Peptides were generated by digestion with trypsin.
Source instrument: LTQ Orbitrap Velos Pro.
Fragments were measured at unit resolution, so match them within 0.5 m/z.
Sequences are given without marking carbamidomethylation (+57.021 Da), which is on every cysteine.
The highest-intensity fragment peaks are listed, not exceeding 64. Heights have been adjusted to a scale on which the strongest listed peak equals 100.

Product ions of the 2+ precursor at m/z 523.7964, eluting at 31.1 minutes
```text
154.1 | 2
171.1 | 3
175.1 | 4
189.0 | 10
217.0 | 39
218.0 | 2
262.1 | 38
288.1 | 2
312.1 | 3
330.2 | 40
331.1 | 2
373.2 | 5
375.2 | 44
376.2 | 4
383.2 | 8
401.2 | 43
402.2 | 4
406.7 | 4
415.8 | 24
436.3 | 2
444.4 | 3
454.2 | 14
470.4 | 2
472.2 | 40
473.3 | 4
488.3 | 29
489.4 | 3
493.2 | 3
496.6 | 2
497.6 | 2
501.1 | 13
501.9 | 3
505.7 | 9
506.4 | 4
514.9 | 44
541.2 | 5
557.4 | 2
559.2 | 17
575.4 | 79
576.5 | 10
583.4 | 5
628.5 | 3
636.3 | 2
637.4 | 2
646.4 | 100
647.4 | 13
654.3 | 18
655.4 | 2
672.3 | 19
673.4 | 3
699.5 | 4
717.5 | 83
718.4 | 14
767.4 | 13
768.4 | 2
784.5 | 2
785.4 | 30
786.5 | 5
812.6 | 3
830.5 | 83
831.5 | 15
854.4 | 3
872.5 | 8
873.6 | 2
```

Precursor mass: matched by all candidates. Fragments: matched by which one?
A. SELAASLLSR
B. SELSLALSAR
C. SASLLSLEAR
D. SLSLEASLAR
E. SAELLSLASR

(A)

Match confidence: secure
Peak assignments:
mz,ion
175.1,y1
189.0,a2
217.0,b2
262.1,y2
312.1,b3-18
330.2,b3
373.2,a4
375.2,y3
376.2,y3 isotope
383.2,b4-18
401.2,b4
402.2,b4 isotope
415.8,y8^2
454.2,b5-18
472.2,b5
473.3,b5 isotope
488.3,y4
489.4,y4 isotope
514.9,precursor-18^2
541.2,b6-18
557.4,y5-18
559.2,b6
575.4,y5
576.5,y5 isotope
646.4,y6
647.4,y6 isotope
654.3,b7-18
655.4,b7-18 isotope
672.3,b7
673.4,b7 isotope
699.5,y7-18
717.5,y7
718.4,y7 isotope
767.4,b8-18
768.4,b8-18 isotope
785.4,b8
786.5,b8 isotope
812.6,y8-18
830.5,y8
831.5,y8 isotope
854.4,b9-18
872.5,b9
873.6,b9 isotope